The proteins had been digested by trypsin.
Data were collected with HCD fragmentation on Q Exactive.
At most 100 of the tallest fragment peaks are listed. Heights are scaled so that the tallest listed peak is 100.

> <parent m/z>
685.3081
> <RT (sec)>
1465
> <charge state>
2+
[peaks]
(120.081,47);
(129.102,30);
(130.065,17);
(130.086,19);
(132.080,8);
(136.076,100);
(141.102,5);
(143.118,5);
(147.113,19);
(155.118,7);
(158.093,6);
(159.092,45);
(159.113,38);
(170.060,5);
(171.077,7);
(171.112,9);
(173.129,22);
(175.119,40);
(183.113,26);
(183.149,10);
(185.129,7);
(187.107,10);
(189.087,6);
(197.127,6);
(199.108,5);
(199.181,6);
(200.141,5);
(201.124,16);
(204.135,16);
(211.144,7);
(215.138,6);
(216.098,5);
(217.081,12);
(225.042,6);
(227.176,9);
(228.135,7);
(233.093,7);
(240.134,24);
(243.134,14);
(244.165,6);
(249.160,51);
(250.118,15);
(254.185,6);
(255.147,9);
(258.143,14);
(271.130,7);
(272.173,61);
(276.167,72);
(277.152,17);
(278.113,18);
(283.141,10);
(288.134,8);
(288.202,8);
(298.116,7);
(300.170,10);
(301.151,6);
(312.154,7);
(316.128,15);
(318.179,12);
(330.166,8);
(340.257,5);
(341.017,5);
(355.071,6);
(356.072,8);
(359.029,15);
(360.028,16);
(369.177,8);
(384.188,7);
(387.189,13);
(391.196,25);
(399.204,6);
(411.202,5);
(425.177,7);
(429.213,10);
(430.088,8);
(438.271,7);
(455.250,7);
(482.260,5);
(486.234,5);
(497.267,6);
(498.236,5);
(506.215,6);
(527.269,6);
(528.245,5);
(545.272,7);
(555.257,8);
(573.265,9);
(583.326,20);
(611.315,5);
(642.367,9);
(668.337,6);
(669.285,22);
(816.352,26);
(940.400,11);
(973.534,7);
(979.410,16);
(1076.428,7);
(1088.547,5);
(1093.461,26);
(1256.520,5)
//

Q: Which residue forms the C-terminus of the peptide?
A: It is arginine (R).

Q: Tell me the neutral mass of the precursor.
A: Result 1368.602 Da; calc: (m/z − 1.00728) × 2.

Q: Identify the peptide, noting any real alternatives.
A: LYNYFYDDTR
Confidence in the match: 0.99
Competing matches: none found

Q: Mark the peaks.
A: immonium Y 136.076, y(2) 276.167, a(2) 249.160, immonium F 120.081, y(1) 175.119, y(8) 1093.461, y(6) 816.352, b(3) 391.196, y(5) 669.285, b(2) 277.152, b(7) 979.410, b(8)-18 1076.428, y(1)-17 158.093, y(4) 506.215, y(9) 1256.520

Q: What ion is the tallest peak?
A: Identity of m/z 136.076: immonium Y - the immonium ion of tyrosine.